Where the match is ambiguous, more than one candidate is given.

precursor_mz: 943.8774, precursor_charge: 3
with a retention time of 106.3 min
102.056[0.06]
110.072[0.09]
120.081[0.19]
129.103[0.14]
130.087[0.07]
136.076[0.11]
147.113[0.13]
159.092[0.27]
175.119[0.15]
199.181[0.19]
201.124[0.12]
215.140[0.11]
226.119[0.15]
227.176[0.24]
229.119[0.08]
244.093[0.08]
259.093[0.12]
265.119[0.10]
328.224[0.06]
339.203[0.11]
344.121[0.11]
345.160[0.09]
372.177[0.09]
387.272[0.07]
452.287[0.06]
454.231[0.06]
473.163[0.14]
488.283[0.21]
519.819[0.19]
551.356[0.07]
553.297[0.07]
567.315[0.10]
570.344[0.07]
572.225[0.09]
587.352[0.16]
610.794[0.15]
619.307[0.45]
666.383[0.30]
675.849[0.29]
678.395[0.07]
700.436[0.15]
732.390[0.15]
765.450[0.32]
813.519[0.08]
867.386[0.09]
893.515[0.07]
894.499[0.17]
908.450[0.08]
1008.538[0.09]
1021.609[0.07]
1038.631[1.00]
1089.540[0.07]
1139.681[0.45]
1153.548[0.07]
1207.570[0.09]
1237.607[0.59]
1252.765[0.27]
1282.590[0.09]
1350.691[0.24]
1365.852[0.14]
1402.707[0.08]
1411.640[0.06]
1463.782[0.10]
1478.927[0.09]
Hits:
  VPVEQIVENNDIIILTPQILVNNLK with an M+1 precursor (90%)
Mods: none
Theoretical neutral mass: 2827.6059 Da
Bond coverage: 16 of 24
From protein: Antiviral innate immune response receptor RIG-I (RIGI, O95786)
Protein positions: 332-356
Species: Homo sapiens
Residues whose order the peaks leave open: V1-Q5, N10-D11, P17-Q18, N22-L24
Explained peaks: y9 at 1038.631 | b11 at 1237.607 | y10 at 1139.681 | b7 at 765.450 | b6 at 666.383 | y11 at 1252.765 | b12 at 1350.691 | internal-II at 227.176 | y4 at 488.283 | y9^2 at 519.819 | internal-II-CO at 199.181 | b8 at 894.499 | y5 at 587.352 | internal-PQ at 226.119 | y6 at 700.436 | y12 at 1365.852 | internal-ENND at 473.163 | y1-H2O at 129.103 | y1 at 147.113 | internal-VE-CO at 201.124 | internal-PQI at 339.203 | internal-NND at 344.121 | internal-LT at 215.140 | b13 at 1463.782 | internal-PVEQI at 567.315 | y13 at 1478.927 | b9 at 1008.538 | y7 at 813.519 | internal-EN at 244.093 | internal-VE at 229.119 | y9-NH3 at 1021.609 | y10^2 at 570.344 | b5 at 553.297 | y1-NH3 at 130.087 | internal-PQILV at 551.356 | internal-PQIL at 452.287 | Imm-E at 102.056 | internal-ILT at 328.224 | internal-PVEQ at 454.231

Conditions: The sample analysed here came from Homo sapiens. Sample details: material: bladder tissue; method: LC-MS/MS, Q Exactive HF. MS2 fragmentation method: HCD.